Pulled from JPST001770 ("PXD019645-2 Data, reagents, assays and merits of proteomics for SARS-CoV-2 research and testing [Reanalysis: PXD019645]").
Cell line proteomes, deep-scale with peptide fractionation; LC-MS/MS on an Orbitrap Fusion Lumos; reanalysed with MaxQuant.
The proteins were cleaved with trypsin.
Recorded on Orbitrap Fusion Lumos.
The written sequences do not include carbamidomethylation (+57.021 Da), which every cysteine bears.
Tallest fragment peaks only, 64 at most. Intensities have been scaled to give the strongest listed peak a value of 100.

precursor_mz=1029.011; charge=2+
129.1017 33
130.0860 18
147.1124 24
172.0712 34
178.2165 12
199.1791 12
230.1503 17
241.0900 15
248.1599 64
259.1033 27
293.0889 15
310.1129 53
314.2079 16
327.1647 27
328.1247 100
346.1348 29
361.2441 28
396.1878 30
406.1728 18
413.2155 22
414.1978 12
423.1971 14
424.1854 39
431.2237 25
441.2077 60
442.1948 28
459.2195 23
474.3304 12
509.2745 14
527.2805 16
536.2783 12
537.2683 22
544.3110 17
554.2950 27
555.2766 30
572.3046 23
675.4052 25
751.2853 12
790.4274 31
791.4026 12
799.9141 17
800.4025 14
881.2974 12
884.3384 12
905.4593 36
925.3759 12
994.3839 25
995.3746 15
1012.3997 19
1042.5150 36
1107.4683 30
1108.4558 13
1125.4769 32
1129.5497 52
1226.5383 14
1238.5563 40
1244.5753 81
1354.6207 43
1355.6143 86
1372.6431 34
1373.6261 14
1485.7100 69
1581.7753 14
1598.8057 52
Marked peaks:
ion	m/z
y_1 +K	147.1124
y_2 +T	248.1599
y_3 +L	361.2441
y_4 +L	474.3304
y_6 +NS	675.4052
y_7 +D	790.4274
y_8 +D	905.4593
y_9 +H	1042.5150
y_10 +S	1129.5497
y_11 +D	1244.5753
y_12 +Q	1372.6431
y_13 +I	1485.7100
y_14 +L	1598.8057
y_14++	799.9141
b_2 +NG	172.0712
b_3 +S	259.1033
b_4 +S	346.1348
b_5 +I	459.2195
b_6 +L	572.3046
y_1-H2O	129.1017
y_1-NH3	130.0860
y_2-H2O	230.1503
y_12-H2O	1354.6207
y_12-NH3	1355.6143
y_14-NH3	1581.7753
b_3-H2O	241.0900
b_4-H2O	328.1247
b_5-H2O	441.2077
b_5-NH3	442.1948
b_6-H2O	554.2950
b_6-NH3	555.2766
a_5	431.2237
a_6	544.3110
SIL internal	314.2079
Possible identities:
1) NGSSILIQDSHDDNSLLTK 0.99
Theoretical neutral mass: 2056.0073 Da | Bond coverage: 16 of 18 | Precursor neutral mass: 2056.007 Da